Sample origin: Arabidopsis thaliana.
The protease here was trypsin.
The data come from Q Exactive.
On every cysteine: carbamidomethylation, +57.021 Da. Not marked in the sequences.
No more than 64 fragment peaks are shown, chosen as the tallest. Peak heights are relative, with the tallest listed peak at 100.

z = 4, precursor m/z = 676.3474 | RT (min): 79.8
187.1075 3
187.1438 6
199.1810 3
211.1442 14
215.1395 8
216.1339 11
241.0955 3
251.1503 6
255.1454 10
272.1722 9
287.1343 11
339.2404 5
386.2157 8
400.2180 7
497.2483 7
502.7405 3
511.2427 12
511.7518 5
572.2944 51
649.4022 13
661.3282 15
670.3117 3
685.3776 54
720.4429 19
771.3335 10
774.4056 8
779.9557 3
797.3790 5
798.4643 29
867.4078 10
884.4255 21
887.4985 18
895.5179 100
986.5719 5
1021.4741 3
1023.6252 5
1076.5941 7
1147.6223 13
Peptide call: NGSLHDFLHLAEEESKPLIWNPR
Conf.: 90%
Other contenders: none
Formula: C122H184N34O36
Calculated mass: 2701.3612 Da
Matched intensity: 68%
Bond coverage: 9 of 22
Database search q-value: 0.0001
Observed mass: 2701.360 Da
Residues the ladder does not order: N1-F7, L10-K16, P22-R23
Identified fragments:
272.1722 y2
386.2157 y3
572.2944 y4
685.3776 y5
798.4643 y6
895.5179 y7
771.3335 b7
884.4255 b8
1021.4741 b9
511.2427 b9^2
255.1454 y2-17
241.0955 b3-18
867.4078 b8-17
502.7405 b9-17^2
211.1442 internal-PL
216.1339 internal-SK
251.1503 internal-LH
339.2404 internal-KPL